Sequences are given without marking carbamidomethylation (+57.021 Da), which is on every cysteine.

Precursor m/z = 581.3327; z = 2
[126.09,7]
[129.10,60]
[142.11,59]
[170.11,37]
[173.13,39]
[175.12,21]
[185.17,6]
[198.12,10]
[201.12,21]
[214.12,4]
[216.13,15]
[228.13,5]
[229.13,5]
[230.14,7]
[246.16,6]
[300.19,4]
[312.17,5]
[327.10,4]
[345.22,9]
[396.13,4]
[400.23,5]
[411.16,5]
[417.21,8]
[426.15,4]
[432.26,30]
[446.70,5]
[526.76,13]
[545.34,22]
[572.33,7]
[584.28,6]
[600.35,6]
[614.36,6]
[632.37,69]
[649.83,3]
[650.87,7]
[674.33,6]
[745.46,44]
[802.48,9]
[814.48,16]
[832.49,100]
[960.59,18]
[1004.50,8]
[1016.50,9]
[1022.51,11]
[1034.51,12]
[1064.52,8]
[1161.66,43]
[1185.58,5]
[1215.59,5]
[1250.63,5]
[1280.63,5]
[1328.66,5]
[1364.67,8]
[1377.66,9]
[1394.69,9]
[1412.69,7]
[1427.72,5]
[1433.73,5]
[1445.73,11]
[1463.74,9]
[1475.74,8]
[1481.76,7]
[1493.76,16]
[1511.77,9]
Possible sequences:
#1 GGSKSISISVAR (0.99)
Mods: none | Calculated monoisotopic mass: 1160.6513 Da | Share of listed intensity explained: 44% | Bond coverage: 9 of 11 | From protein: Keratin, type II cytoskeletal 1 (KRT1, P04264) | Protein's organism: Homo sapiens | Measured neutral mass: 1160.651 Da | Termini: one end was not made by the enzyme | Order not shown by the fragments: G1-S3
Fragment annotation: 175.12 is y1+, 246.16 is y2+, 345.22 is y3+, 432.26 is y4+, 545.34 is y5+, 632.37 is y6+, 745.46 is y7+, 832.49 is y8+, 960.59 is y9+, 417.21 is b5+, 229.13 is y2-NH3+, 614.36 is y6-H2O+, 814.48 is y8-H2O+, 312.17 is b4-H2O+, 572.33 is p-H2O++, 1161.66 is p+, 300.19 is int. ISV

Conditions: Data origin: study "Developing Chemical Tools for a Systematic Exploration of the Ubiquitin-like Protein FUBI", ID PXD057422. The sample was obtained from Homo sapiens. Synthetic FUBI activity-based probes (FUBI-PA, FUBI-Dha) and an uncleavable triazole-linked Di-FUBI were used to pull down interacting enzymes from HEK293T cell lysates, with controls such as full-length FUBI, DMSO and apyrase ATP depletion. Sample conditions: strain: HEK293T; material: cell lysate pulldown; extract: neutravidin affinity pulldown. The digestion used trypsin. MS instrument: Orbitrap Exploris 480. Fragment peaks have been charge-reduced to 1+ wherever their charge could be determined.